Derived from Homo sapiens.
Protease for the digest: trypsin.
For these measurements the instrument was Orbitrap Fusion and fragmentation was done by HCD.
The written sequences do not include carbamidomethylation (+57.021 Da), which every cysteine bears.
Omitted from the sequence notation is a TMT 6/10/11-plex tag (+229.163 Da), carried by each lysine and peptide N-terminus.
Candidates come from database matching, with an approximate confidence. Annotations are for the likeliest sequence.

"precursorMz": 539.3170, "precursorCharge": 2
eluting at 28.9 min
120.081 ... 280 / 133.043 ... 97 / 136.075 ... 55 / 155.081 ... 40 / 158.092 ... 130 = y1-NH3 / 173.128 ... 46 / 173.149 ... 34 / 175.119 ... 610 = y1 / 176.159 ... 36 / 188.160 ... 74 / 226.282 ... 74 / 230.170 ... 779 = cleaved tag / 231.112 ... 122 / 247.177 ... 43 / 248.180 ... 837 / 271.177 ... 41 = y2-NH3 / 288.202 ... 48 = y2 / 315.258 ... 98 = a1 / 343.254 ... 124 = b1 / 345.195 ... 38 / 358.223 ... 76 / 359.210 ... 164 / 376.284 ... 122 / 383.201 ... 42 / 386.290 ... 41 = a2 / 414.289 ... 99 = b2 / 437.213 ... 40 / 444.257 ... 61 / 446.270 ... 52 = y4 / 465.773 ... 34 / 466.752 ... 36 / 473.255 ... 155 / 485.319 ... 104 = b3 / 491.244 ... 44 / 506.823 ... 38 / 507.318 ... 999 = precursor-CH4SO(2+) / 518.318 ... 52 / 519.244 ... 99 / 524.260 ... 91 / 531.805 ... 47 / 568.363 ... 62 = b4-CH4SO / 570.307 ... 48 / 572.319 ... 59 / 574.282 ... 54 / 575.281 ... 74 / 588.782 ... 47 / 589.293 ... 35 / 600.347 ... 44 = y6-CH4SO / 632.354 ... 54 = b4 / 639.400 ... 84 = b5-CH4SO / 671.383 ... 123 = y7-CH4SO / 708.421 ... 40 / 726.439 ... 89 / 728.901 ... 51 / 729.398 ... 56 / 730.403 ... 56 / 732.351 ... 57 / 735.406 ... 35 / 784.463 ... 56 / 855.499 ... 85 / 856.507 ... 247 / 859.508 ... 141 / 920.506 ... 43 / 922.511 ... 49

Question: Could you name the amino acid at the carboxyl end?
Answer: Arginine, written R.

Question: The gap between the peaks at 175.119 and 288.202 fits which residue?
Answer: Measured gap 113.083 versus residue mass 113.084: a match to leucine or isoleucine (L/I).

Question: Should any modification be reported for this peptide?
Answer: Yes, record oxidation on M4.

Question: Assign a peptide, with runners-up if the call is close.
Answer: LAAM(ox)ASIR (high)

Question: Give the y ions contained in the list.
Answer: y1, y2 and y4.

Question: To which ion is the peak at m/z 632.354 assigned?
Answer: m/z 632.354 is b4: the first 4 residues (LAAM), charge 1+.